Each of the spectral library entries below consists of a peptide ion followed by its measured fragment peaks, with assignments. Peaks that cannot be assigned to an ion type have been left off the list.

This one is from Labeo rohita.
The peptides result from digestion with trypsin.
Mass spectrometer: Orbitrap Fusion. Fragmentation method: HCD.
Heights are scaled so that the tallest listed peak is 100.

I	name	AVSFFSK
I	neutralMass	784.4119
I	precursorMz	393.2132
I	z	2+
m/z	Int.	ion
120.0793	41.0	F immonium
129.1007	27.7	y1-H2O
130.0847	12.6	y1-NH3
143.1163	100.0	a2
147.1112	31.8	y1
171.1111	18.0	b2
207.1107	36.0	internal-SF-CO
216.1322	11.0	y2-H2O
234.1427	44.5	y2
235.1056	30.6	internal-SF
363.1992	3.7	y3-H2O
381.2101	31.1	y3
382.1718	7.6	internal-SFF
528.2780	8.1	y4
615.3093	36.2	y5
714.3781	3.9	y6
Certainty: 0.99

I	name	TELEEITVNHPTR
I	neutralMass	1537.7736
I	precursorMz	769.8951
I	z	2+
m/z	Int.	ion
175.1178	17.0	y1
203.1011	32.5	a2
213.0851	4.1	b2-H2O
215.1373	6.7	internal-IT
225.1212	4.4	internal-EL-H2O
231.0958	84.2	b2
243.1318	18.2	internal-EL
259.0925	9.1	internal-EE
276.1638	3.6	y2
326.1685	7.7	b3-H2O
344.1789	27.8	b3
354.1655	5.7	internal-ELE-H2O
372.1740	24.4	internal-ELE
373.2167	43.8	y3
455.2108	11.5	b4-H2O
469.2626	3.9	y8^2
473.2220	15.4	b4
510.2746	22.1	y4
533.7805	3.7	y9^2
584.2553	7.6	b5-H2O
598.3020	9.2	y10^2
602.2625	20.6	b5
607.2921	3.5	y5-NH3
624.3177	39.2	y5
654.8447	27.0	y11^2
715.3501	5.6	b6
719.3678	3.6	y12^2
723.3839	25.0	y6
806.4215	3.5	y7-H2O
807.4071	4.4	y7-NH3
824.4319	100.0	y7
920.4916	3.6	y8-NH3
937.5148	47.4	y8
1048.5387	3.6	y9-H2O
1049.5275	5.8	y9-NH3
1066.5549	55.8	y9
1166.5649	7.3	b10
1178.5767	7.0	y10-NH3
1195.5963	53.2	y10
1308.6831	26.3	y11
Certainty: 0.99

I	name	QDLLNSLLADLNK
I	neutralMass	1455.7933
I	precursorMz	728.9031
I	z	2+
m/z	Int.	ion
129.1008	26.8	y1-H2O
130.0850	13.2	y1-NH3
147.1113	26.0	y1
187.0688	14.1	internal-AD
228.1320	16.2	internal-LN
244.0911	69.0	b2
261.1548	24.8	y2
314.2044	14.9	internal-SLL
329.1836	15.7	a3
357.1744	82.3	b3
374.2397	22.9	y3
489.2649	36.8	y4
560.2985	44.9	y5
673.3833	35.6	y6
719.8937	40.9	precursor-H2O^2
786.4629	26.9	y7
873.4937	37.0	y8
987.5338	100.0	y9
1100.6155	50.9	y10
1213.6990	25.1	y11
Certainty: 0.99

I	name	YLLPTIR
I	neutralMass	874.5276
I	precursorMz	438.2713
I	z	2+
m/z	Int.	ion
136.0743	71.1	Y immonium
158.0904	3.6	y1-NH3
175.1172	27.7	y1
197.1260	3.9	internal-TI-H2O
199.1057	2.9	internal-PT
215.1369	6.4	internal-TI
243.6533	14.5	y4^2
249.1572	83.7	a2
271.1737	6.7	y2-NH3
277.1518	37.4	b2
288.2011	5.5	y2
294.1786	4.1	internal-LPT-H2O
312.1876	2.7	internal-LPT
389.2459	7.2	y3
468.2877	4.6	y4-H2O
469.2736	8.3	b4-H2O
486.2986	100.0	y4
582.3514	2.8	y5-NH3
599.3807	61.8	y5
712.4620	15.8	y6
Certainty: 0.99

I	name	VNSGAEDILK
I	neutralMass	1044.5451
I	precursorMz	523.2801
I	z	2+
m/z	Int.	ion
102.0540	15.3	E immonium
129.1010	100.0	y1-H2O
130.0851	21.7	y1-NH3
147.1116	60.0	y1
186.1222	19.0	a2
197.0901	22.8	b2-NH3
214.1171	35.3	b2
260.1950	41.0	y2
373.2779	11.6	y3
464.7366	15.4	y9-H2O^2
488.3044	13.0	y4
514.2689	14.0	precursor-H2O^2
617.3471	17.1	y5
688.3808	17.1	y6
745.4009	45.0	y7
832.4315	92.9	y8
929.4511	28.3	y9-NH3
946.4778	40.4	y9
Certainty: 0.99